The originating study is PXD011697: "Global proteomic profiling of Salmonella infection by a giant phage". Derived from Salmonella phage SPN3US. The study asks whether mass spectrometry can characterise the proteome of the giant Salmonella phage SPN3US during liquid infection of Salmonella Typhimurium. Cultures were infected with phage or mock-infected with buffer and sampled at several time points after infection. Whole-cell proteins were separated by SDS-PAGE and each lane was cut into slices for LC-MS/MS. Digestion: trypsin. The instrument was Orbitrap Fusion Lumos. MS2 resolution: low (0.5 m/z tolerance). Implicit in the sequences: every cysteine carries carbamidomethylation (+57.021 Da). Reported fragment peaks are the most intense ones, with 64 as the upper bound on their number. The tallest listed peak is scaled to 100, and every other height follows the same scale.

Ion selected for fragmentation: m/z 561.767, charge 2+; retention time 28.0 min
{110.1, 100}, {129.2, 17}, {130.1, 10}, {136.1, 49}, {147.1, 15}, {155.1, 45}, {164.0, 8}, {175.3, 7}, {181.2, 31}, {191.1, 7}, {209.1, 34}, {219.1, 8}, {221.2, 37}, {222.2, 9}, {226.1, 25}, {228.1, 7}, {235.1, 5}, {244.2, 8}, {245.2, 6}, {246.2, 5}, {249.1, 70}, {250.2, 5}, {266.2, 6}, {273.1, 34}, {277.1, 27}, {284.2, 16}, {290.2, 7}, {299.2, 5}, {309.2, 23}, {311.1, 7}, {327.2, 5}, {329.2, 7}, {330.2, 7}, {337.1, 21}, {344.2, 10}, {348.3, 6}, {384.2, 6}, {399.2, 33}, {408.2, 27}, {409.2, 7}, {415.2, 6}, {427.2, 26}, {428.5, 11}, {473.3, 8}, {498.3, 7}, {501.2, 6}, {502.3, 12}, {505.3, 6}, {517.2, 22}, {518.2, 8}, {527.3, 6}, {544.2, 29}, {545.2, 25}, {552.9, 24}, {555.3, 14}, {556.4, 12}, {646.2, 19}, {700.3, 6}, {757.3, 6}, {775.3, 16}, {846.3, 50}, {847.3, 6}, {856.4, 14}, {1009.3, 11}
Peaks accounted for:
110.1 H immonium
136.1 Y immonium
147.1 y1
249.1 a2
266.2 y2-H2O
277.1 b2
284.2 y2
348.3 b3
415.2 y3
502.3 y4
505.3 y9²⁺
552.9 parent-H2O²⁺
646.2 y6
757.3 y7-H2O
775.3 y7
846.3 y8
847.3 y8 13C
1009.3 y9
First choice: LYAESGSMHK
P(correct): 0.99
Competing matches: none in contention
Formula: C48H75N13O16S | Monoisotopic mass: 1121.5175 Da | Intensity explained: 40%